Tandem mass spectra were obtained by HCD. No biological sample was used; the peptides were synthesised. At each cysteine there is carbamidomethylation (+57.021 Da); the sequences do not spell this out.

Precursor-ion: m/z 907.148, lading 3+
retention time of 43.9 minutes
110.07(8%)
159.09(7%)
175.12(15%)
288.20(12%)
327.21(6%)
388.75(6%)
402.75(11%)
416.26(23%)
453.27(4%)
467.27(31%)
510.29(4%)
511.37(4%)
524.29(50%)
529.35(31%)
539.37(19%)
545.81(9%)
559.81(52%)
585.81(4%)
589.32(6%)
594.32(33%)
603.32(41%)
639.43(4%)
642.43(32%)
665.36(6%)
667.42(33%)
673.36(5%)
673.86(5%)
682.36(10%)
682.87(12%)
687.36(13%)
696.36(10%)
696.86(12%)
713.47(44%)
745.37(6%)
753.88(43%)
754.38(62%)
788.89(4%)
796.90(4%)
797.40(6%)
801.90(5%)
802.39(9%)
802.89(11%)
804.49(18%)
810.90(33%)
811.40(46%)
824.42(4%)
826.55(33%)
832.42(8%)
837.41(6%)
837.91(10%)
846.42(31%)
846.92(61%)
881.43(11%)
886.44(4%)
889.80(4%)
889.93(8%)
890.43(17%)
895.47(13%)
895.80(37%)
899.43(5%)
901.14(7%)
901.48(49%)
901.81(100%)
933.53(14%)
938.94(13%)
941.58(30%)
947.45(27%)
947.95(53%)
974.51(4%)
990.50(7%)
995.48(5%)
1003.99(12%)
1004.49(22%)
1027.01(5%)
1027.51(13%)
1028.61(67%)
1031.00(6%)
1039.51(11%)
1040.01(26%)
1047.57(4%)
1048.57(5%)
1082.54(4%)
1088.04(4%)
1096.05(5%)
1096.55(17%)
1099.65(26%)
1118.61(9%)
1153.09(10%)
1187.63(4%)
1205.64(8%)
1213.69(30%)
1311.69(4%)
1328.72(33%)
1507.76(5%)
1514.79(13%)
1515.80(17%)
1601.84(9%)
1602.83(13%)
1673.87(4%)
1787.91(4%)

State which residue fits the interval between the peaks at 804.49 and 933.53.
The gap comes to 129.04. The residue that fits is glutamate (E), residue mass 129.04.

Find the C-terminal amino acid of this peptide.
R, that is, arginine.

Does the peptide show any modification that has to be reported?
No, none.

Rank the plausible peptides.
VARLVQHENASWDNASDLALLQLR
How sure: almost certain

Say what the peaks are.
175.12 → y1
288.20 → y2
416.26 → y3
529.35 → y4
642.43 → y5
713.47 → y6
826.55 → y7
941.58 → y8
1028.61 → y9
1099.65 → y10
1213.69 → y11
1328.72 → y12
1514.79 → y13
1601.84 → y14
1027.01 → y18^2
327.21 → b3
539.37 → b5
667.42 → b6
804.49 → b7
402.75 → b7^2
933.53 → b8
467.27 → b8^2
1047.57 → b9
524.29 → b9^2
1118.61 → b10
559.81 → b10^2
1205.64 → b11
603.32 → b11^2
696.36 → b12^2
753.88 → b13^2
810.90 → b14^2
846.42 → b15^2
889.93 → b16^2
947.45 → b17^2
1003.99 → b18^2
1039.51 → b19^2
1096.05 → b20^2
1311.69 → y12-NH3
1187.63 → b11-H2O
594.32 → b11-H2O^2
687.36 → b12-H2O^2
745.37 → b13-NH3^2
801.90 → b14-H2O^2
802.39 → b14-NH3^2
837.41 → b15-H2O^2
837.91 → b15-NH3^2
938.94 → b17-NH3^2
995.48 → b18-NH3^2
1031.00 → b19-NH3^2
511.37 → a5
639.43 → a6
901.14 → p-H2O^3
901.48 → p-NH3^3
110.07 → H immonium
159.09 → W immonium
696.86 → b12^2 13C
754.38 → b13^2 13C
802.89 → b14-NH3^2 13C
811.40 → b14^2 13C
846.92 → b15^2 13C
901.81 → p-NH3^3 13C
947.95 → b17^2 13C
1004.49 → b18^2 13C
1048.57 → b9 13C
1515.80 → y13 13C
1602.83 → y14 13C